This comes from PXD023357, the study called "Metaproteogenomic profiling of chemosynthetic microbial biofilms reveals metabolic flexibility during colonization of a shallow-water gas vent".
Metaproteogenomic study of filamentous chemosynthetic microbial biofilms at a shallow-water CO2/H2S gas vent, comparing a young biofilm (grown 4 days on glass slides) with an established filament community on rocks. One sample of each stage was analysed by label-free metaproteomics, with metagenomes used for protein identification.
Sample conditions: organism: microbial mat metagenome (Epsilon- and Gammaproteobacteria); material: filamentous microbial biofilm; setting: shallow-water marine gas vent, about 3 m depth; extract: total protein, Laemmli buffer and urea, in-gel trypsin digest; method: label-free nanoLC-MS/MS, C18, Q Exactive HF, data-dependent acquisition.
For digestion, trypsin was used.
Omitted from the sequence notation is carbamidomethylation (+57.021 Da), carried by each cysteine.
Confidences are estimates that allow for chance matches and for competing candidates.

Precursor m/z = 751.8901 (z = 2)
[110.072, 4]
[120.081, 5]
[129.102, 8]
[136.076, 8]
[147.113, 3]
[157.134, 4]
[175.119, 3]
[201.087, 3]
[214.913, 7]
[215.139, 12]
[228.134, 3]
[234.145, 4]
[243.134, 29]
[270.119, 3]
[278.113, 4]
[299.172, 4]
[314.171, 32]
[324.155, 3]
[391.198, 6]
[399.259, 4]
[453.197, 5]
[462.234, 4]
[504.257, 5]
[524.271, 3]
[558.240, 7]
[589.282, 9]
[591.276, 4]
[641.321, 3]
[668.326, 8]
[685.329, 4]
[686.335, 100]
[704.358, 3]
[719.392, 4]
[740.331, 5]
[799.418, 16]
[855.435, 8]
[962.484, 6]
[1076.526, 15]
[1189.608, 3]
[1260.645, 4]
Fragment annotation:
m/z 129.102: y_1-H2O
m/z 136.076: immonium Y
m/z 147.113: y_1
m/z 201.087: int. EA
m/z 215.139: a_2
m/z 228.134: int. IN
m/z 234.145: y_2
m/z 243.134: b_2
m/z 278.113: int. NY
m/z 299.172: int. AIN
m/z 314.171: b_3
m/z 324.155: int. PPE
m/z 391.198: int. INY
m/z 453.197: int. PPEE
m/z 462.234: int. AINY
m/z 524.271: b_5-NH3
m/z 589.282: y_5
m/z 668.326: y_6-H2O
m/z 686.335: y_6
m/z 704.358: b_6
m/z 799.418: y_7
m/z 962.484: y_8
m/z 1076.526: y_9
m/z 1189.608: y_10
m/z 1260.645: y_11
Sequence: IEAINYLPPEESK (near certain)
Elemental formula: C68H107N15O23
Precursor error: -0.5 ppm
Backbone bonds with an ion: 9 of 12
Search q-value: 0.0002
Neutral mass: 1501.766 Da
Order taken from the database: I1-E2, P9-E11